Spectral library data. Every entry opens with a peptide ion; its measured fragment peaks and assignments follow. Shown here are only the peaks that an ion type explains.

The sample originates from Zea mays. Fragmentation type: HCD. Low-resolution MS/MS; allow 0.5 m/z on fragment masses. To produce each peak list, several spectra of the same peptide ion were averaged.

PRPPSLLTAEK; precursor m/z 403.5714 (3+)
	[535.39,1.00] <b5>
	[448.32,0.86] <y4 or b4>
	[648.47,0.83] <b6>
	[517.37,0.65] <b5-H2O>
	[258.19,0.55] <y2-H2O>
	[347.26,0.42] <y3>
	[561.39,0.41] <y5>
	[268.22,0.30] <b5(2+)>
	[351.25,0.25] <b3>
	[518.38,0.19] <b5-H2O M+1>
	[536.36,0.19] <b5 M+1>
	[649.47,0.18] <b6 M+1>
	[761.55,0.13] <y7 or b7>
	[543.42,0.10] <y5-H2O>
	[674.54,0.10] <y6>
	[630.46,0.09] <b6-H2O>
	[562.43,0.08] <y5 M+1>
Match confidence: 0.99

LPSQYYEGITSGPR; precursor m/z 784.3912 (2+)
	[979.53,1.00] <y9>
	[1142.63,0.79] <y10>
	[816.50,0.66] <y8>
	[1357.70,0.63] <y12>
	[687.47,0.62] <y7>
	[728.11,0.58] <y13(2+)>
	[1143.66,0.39] <y10 M+1>
	[980.54,0.39] <y9 M+1>
	[517.33,0.34] <y5>
	[1358.71,0.34] <y12 M+1>
	[183.12,0.25] <a2>
	[1270.59,0.22] <y11>
	[817.53,0.17] <y8 M+1>
	[136.04,0.17] <Y immonium>
	[211.25,0.16] <b2>
	[426.39,0.16] <b4>
	[175.10,0.15] <y1>
	[688.46,0.14] <y7 M+1>
	[416.34,0.13] <y4>
	[589.44,0.13] <b5>
	[630.43,0.13] <y6>
	[1271.65,0.12] <y11 M+1>
	[329.21,0.10] <y3>
	[298.26,0.09] <b3>
	[272.27,0.09] <y2>
	[408.35,0.08] <b4-H2O>
Match confidence: 0.99

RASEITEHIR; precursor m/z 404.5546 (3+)
	[444.29,1.00] <b4>
	[416.30,0.40] <a4>
	[175.14,0.39] <y1>
	[425.34,0.38] <y3>
	[655.43,0.34] <y5>
	[288.29,0.31] <y2>
	[554.43,0.26] <y4>
	[445.29,0.22] <b4 M+1>
	[213.23,0.19] <y3(2+) or y5-H2O(3+)>
	[557.41,0.19] <b5>
	[315.23,0.16] <b3>
	[656.44,0.09] <y5 M+1>
	[287.25,0.08] <a3>
	[297.28,0.08] <b3-H2O>
	[536.35,0.08] <y4-H2O>
	[228.21,0.08] <b2>
	[408.33,0.07] <y3-NH3>
	[555.48,0.07] <y4 M+1>
	[787.55,0.07] <b7>
	[157.13,0.06] <y1-H2O>
	[271.20,0.06] <y2-NH3>
Match confidence: 0.99